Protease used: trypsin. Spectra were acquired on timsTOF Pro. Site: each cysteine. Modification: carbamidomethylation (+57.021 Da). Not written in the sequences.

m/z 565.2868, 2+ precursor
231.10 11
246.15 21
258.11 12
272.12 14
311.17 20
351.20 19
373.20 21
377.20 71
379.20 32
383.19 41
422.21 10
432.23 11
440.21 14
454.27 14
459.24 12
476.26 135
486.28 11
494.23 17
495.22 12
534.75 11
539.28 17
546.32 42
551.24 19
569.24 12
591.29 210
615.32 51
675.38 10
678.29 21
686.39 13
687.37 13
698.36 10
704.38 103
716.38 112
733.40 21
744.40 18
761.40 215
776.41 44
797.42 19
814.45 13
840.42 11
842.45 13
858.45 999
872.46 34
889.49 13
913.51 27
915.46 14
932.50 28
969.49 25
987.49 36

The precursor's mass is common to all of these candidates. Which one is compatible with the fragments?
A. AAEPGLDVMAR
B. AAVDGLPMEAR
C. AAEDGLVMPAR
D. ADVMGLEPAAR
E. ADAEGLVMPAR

Answer: A

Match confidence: near certain
What each peak is: 246.15 -> y2 +AR | 377.20 -> y3 +M | 476.26 -> y4 +V | 591.29 -> y5 +D | 704.38 -> y6 +L | 761.40 -> y7 +G | 858.45 -> y8 +P | 987.49 -> y9 +E | 272.12 -> b3 +AAE | 539.28 -> b6 +PGL | 459.24 -> y4-17 | 969.49 -> y9-18 | 383.19 -> int. PGLD